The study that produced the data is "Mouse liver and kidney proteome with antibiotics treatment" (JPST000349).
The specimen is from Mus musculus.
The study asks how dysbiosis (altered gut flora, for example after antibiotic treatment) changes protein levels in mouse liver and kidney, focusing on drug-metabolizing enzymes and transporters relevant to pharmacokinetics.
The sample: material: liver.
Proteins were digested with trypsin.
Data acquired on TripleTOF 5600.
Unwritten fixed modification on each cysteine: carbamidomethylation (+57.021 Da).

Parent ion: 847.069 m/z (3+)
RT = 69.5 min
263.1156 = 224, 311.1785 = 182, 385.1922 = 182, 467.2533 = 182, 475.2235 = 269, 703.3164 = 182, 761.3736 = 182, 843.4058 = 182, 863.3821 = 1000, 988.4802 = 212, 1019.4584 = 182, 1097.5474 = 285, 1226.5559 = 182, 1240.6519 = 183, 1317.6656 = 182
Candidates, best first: {"KEPGAFDWSPVVTYVCDLEGNR": 0.60, "anything else": 0.40}
What each peak is: y4 (475.2235) | y13^2 (761.3736) | y7 (863.3821) | y10 (1226.5559)